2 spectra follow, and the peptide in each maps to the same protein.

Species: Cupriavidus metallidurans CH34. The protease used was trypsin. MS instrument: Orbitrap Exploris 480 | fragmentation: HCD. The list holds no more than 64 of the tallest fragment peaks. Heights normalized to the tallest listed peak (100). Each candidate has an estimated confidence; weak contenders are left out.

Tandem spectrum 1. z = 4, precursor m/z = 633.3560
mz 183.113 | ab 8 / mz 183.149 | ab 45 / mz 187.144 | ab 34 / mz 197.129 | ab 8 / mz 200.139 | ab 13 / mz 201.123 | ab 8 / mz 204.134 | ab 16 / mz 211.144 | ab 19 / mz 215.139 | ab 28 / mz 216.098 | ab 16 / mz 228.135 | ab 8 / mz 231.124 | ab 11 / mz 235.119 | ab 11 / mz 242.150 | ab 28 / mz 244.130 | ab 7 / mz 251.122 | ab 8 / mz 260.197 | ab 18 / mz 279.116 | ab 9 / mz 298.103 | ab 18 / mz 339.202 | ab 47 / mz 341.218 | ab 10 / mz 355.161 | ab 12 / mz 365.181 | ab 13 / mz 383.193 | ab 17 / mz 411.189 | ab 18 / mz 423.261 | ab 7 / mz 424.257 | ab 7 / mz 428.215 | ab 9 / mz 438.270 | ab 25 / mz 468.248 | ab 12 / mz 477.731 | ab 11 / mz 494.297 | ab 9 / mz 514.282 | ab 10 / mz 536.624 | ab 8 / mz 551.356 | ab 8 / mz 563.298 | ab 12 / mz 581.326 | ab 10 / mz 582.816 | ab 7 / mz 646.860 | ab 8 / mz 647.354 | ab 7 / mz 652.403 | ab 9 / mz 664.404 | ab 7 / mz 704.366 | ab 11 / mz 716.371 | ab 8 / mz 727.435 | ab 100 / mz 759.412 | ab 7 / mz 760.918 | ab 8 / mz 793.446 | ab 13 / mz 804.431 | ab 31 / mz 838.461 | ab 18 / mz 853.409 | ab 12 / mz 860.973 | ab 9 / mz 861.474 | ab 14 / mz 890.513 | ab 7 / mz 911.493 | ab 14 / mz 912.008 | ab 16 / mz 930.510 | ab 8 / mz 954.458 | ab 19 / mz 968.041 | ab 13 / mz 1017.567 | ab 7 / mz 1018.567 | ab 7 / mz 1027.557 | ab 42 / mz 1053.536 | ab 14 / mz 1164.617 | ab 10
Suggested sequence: GTPLQVLTISIDKHPHEAVAYLK
How sure: 99%
Labelled peaks: y2+ = 260.197, y3+ = 423.261, y4+ = 494.297, y6+ = 664.404, y7+ = 793.446, y8+ = 930.510, y9+ = 1027.557, y9++ = 514.282, y10+ = 1164.617, y10++ = 582.816, y11++ = 646.860, y12++ = 704.366, y13++ = 760.918, y14++ = 804.431, y14+++ = 536.624, y15++ = 860.973, y16++ = 911.493, y17++ = 968.041, y18++ = 1017.567, a3+ = 228.135, internal AVA = 242.150, internal PLQ = 339.202, internal LQV = 341.218, internal PLQV = 438.270, internal PLQVL = 551.356, internal PLQVLT = 652.403, y15++ isotope = 861.474

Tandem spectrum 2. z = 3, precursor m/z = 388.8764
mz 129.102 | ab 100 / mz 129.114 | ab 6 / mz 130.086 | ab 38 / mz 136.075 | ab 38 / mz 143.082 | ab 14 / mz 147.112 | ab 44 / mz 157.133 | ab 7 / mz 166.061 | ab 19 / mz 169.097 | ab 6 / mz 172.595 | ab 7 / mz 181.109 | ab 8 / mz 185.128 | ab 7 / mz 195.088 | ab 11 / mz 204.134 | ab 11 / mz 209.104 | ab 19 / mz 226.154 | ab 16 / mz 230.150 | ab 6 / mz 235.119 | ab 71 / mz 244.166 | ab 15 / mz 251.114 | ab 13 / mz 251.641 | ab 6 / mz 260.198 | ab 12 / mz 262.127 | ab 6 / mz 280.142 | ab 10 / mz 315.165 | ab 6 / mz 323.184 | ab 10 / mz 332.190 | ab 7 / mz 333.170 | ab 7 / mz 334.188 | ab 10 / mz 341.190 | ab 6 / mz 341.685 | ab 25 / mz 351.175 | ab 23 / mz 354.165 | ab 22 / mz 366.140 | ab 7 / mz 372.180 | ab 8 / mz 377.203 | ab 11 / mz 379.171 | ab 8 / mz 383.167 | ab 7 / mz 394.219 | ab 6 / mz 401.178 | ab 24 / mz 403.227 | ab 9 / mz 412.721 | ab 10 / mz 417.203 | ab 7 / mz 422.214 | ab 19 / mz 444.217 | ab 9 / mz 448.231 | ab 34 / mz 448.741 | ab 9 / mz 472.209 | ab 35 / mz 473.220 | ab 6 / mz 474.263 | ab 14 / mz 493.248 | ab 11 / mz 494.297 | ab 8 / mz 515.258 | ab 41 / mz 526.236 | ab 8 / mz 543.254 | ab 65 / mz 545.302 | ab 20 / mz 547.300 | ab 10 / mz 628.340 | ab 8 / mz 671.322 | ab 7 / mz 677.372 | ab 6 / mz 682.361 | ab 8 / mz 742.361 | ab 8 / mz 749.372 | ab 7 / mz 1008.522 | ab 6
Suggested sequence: HPHEAVAYLK
How sure: 99%
Labelled peaks: y1+ = 147.112, y2+ = 260.198, y4+ = 494.297, b2+ = 235.119, b3+ = 372.180, b4++ = 251.114, b6+ = 671.322, b7+ = 742.361, y1-H2O+ = 129.102, y1-NH3+ = 130.086, b3-H2O+ = 354.165, b8-H2O++ = 444.217, immonium Y = 136.075

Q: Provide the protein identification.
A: Thiol-disulfide isomerase-like protein (dsbX, Q1LHT6).

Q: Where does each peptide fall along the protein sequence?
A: GTPLQVLTISIDKHPHEAVAYLK (85-107), HPHEAVAYLK (98-107).

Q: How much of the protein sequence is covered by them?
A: Out of 166 residues, 23; that is 14%.